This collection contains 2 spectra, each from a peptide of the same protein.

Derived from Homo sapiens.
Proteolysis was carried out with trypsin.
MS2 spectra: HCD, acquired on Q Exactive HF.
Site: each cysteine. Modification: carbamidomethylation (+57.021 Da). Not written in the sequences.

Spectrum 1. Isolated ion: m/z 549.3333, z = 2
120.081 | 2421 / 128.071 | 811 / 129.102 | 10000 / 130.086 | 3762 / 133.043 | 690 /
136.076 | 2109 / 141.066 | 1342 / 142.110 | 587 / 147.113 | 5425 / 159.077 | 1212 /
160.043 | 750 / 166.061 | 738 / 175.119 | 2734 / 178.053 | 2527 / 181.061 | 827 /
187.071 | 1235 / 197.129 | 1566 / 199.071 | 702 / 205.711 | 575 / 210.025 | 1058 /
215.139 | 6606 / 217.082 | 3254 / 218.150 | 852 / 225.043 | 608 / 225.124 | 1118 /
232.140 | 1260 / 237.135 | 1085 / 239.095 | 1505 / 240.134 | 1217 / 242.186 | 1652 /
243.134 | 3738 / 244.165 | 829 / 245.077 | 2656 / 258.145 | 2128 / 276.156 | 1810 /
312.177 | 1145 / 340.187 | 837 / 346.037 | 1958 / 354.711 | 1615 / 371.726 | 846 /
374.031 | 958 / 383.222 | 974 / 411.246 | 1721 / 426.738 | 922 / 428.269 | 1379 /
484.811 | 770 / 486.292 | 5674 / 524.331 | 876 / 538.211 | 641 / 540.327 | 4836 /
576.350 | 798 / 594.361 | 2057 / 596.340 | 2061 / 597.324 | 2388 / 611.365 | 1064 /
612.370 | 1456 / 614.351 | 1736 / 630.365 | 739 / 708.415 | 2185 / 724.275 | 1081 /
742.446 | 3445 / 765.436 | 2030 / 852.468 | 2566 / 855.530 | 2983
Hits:
1) ELLKQPLEK - 99%
Interpreted peaks:
120.081 | 2421 ? / 128.071 | 811 ? / 129.102 | 10000 y1-H2O / 130.086 | 3762 y1-NH3 / 133.043 | 690 ? /
136.076 | 2109 ? / 141.066 | 1342 ? / 142.110 | 587 ? / 147.113 | 5425 y1 / 159.077 | 1212 ? /
160.043 | 750 ? / 166.061 | 738 ? / 175.119 | 2734 ? / 178.053 | 2527 ? / 181.061 | 827 ? /
187.071 | 1235 ? / 197.129 | 1566 ? / 199.071 | 702 ? / 205.711 | 575 ? / 210.025 | 1058 ? /
215.139 | 6606 a2 / 217.082 | 3254 ? / 218.150 | 852 ? / 225.043 | 608 ? / 225.124 | 1118 b2-H2O /
232.140 | 1260 ? / 237.135 | 1085 ? / 239.095 | 1505 ? / 240.134 | 1217 ? / 242.186 | 1652 int. LK /
243.134 | 3738 b2 / 244.165 | 829 ? / 245.077 | 2656 ? / 258.145 | 2128 y2-H2O / 276.156 | 1810 y2 /
312.177 | 1145 ? / 340.187 | 837 int. PLE / 346.037 | 1958 ? / 354.711 | 1615 ? / 371.726 | 846 y6(2+) /
374.031 | 958 ? / 383.222 | 974 ? / 411.246 | 1721 ? / 426.738 | 922 ? / 428.269 | 1379 y7(2+) /
484.811 | 770 y8(2+) / 486.292 | 5674 y4 / 524.331 | 876 ? / 538.211 | 641 ? / 540.327 | 4836 precursor-H2O(2+) /
576.350 | 798 ? / 594.361 | 2057 b5-H2O / 596.340 | 2061 y5-H2O / 597.324 | 2388 y5-NH3 / 611.365 | 1064 ? /
612.370 | 1456 b5 / 614.351 | 1736 y5 / 630.365 | 739 ? / 708.415 | 2185 ? / 724.275 | 1081 ? /
742.446 | 3445 y6 / 765.436 | 2030 ? / 852.468 | 2566 ? / 855.530 | 2983 y7

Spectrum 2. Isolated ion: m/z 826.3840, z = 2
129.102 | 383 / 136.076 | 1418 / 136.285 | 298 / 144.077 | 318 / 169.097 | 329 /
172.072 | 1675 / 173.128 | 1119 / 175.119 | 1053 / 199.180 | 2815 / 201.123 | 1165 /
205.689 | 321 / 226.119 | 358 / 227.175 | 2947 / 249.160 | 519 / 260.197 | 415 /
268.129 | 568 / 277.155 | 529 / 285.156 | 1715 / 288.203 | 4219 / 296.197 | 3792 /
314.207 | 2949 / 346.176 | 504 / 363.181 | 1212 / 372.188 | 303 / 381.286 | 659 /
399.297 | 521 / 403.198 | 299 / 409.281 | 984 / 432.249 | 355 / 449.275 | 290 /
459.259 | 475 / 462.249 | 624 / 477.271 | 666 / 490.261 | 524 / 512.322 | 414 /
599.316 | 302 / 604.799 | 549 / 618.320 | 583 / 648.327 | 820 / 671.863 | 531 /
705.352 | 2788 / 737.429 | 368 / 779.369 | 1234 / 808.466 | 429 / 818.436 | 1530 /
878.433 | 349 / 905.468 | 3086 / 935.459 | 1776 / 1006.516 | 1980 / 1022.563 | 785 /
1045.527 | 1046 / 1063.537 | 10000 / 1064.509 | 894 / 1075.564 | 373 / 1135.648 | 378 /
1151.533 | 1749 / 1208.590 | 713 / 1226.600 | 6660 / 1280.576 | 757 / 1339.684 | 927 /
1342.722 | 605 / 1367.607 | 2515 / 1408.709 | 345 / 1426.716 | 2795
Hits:
1) NGLSESEGVMWVGMR - 99%
Interpreted peaks:
129.102 | 383 ? / 136.076 | 1418 ? / 136.285 | 298 ? / 144.077 | 318 a2 / 169.097 | 329 ? /
172.072 | 1675 b2 / 173.128 | 1119 ? / 175.119 | 1053 y1 / 199.180 | 2815 ? / 201.123 | 1165 ? /
205.689 | 321 ? / 226.119 | 358 ? / 227.175 | 2947 ? / 249.160 | 519 ? / 260.197 | 415 ? /
268.129 | 568 b3-NH3 / 277.155 | 529 ? / 285.156 | 1715 b3 / 288.203 | 4219 ? / 296.197 | 3792 ? /
314.207 | 2949 ? / 346.176 | 504 ? / 363.181 | 1212 y3 / 372.188 | 303 b4 / 381.286 | 659 ? /
399.297 | 521 ? / 403.198 | 299 ? / 409.281 | 984 ? / 432.249 | 355 ? / 449.275 | 290 ? /
459.259 | 475 ? / 462.249 | 624 y4 / 477.271 | 666 ? / 490.261 | 524 ? / 512.322 | 414 ? /
599.316 | 302 ? / 604.799 | 549 ? / 618.320 | 583 ? / 648.327 | 820 y5 / 671.863 | 531 ? /
705.352 | 2788 ? / 737.429 | 368 ? / 779.369 | 1234 y6 / 808.466 | 429 ? / 818.436 | 1530 ? /
878.433 | 349 y7 / 905.468 | 3086 ? / 935.459 | 1776 y8 / 1006.516 | 1980 ? / 1022.563 | 785 ? /
1045.527 | 1046 ? / 1063.537 | 10000 ? / 1064.509 | 894 y9 / 1075.564 | 373 ? / 1135.648 | 378 ? /
1151.533 | 1749 y10 / 1208.590 | 713 ? / 1226.600 | 6660 ? / 1280.576 | 757 y11 / 1339.684 | 927 ? /
1342.722 | 605 ? / 1367.607 | 2515 y12 / 1408.709 | 345 ? / 1426.716 | 2795 ?
Probable co-eluting peptide: LLSLYGTSLSQSDIR (2+), giving b2 227.175, y2 288.203, b3 314.207, y4 490.261, y5 618.320, y6 705.352, y7 818.436, y8 905.468, y9 1006.516, y10 1063.537, y11 1226.600, y12 1339.684, y13 1426.716

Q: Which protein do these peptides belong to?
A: NACHT, LRR and PYD domains-containing protein 9 (NLRP9, Q7RTR0).

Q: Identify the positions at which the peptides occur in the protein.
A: ELLKQPLEK (28-36), NGLSESEGVMWVGMR (418-432).

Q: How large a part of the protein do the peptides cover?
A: Of the 991 residues in the protein, the peptides cover 24, or 2%.